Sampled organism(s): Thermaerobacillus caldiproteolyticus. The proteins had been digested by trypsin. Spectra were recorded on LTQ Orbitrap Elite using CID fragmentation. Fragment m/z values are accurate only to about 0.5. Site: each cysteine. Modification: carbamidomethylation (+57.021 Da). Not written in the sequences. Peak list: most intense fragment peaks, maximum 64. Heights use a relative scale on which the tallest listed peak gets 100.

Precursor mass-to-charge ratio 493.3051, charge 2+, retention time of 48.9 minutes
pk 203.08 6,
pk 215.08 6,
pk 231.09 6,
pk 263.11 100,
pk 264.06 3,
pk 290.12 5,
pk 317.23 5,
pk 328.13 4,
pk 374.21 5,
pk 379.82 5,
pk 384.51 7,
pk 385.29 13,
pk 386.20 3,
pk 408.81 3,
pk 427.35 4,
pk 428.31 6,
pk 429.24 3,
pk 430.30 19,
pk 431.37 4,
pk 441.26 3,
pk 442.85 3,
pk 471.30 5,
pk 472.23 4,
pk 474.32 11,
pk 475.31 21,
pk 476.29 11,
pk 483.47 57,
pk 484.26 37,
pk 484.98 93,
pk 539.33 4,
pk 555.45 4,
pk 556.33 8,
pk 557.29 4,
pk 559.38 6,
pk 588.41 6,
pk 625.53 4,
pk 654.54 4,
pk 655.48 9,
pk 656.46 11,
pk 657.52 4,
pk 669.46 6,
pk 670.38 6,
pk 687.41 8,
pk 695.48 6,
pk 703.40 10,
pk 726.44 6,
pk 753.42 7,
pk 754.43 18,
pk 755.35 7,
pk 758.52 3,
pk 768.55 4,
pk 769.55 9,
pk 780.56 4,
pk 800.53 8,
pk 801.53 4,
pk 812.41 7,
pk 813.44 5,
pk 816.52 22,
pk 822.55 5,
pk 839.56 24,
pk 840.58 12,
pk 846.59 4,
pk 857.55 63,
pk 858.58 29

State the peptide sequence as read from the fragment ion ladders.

The neutral mass of the precursor (m/z 493.3051, 2+) is 984.596 Da.

y ladder (C-terminus first), start = water + proton (19.018):
y(n) 317.23: +298.21 = a gap of unknown composition
y(n) 430.30: +113.07 = L/I
y(n) 559.38: +129.08 = E
y(n) 687.41: +128.03 = K/Q
y(n) 800.53: +113.12 = L/I
y(n) 857.55: +57.02 = G
MH+ minus the last y ion: 128.05 = K/Q

b ladder, read from the N-terminal end, beginning with a proton (1.007):
b(n) 427.35: +426.34 = a gap of unknown composition
b(n) 556.33: +128.98 = E
b(n) 726.44: +170.11 = perhaps A + V, or G + L/I (order unknown)
b(n) 839.56: +113.12 = L/I
Step from the last b ion to MH+ less water: 128.03 = K/Q

Joining the ladders at b 726.44 and y 317.23: 57.06 = G

matched_peptide = KGLQELGLK; calculated_mass = 984.597 Da. Telling L from I or K from Q takes more than these masses.

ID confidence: 0.99
Explained peaks:
317.23 y3
427.35 b4
430.30 y4
431.37 y4 isotope
539.33 b5-NH3
556.33 b5
559.38 y5
687.41 y6
726.44 b7
800.53 y7
801.53 y7 isotope
822.55 b8-NH3
839.56 b8
840.58 b8 isotope
857.55 y8
858.58 y8 isotope